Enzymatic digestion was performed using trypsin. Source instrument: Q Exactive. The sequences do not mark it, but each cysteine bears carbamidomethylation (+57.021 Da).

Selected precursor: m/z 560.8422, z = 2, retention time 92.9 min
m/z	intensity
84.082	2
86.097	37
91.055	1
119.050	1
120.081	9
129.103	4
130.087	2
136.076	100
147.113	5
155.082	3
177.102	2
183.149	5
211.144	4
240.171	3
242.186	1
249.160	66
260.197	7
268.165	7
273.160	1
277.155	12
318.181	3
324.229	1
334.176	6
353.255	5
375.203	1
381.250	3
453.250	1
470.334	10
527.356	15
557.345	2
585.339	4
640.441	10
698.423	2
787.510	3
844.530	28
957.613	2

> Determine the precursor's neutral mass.
The value is 1119.670 Da, the product of (m/z − 1.00728) and 2.

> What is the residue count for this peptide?
10 residues.

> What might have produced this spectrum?
YLGFLGPILK
Confidence: 99%

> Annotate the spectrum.
| m/z | ion |
|---|---|
| 84.082 | imm K-NH3 |
| 86.097 | imm L/I |
| 120.081 | imm F |
| 129.103 | y1-H2O |
| 130.087 | y1-NH3 |
| 136.076 | imm Y |
| 147.113 | y1 |
| 155.082 | int. GP |
| 183.149 | int. PI-CO |
| 211.144 | int. PI |
| 242.186 | y2-H2O |
| 249.160 | a2 |
| 260.197 | y2 |
| 268.165 | int. LGP |
| 277.155 | b2 |
| 318.181 | int. LGF |
| 324.229 | int. PIL |
| 334.176 | b3 |
| 375.203 | int. GFLG |
| 381.250 | int. LGPI |
| 470.334 | y4 |
| 527.356 | y5 |
| 640.441 | y6 |
| 787.510 | y7 |
| 844.530 | y8 |
| 957.613 | y9 |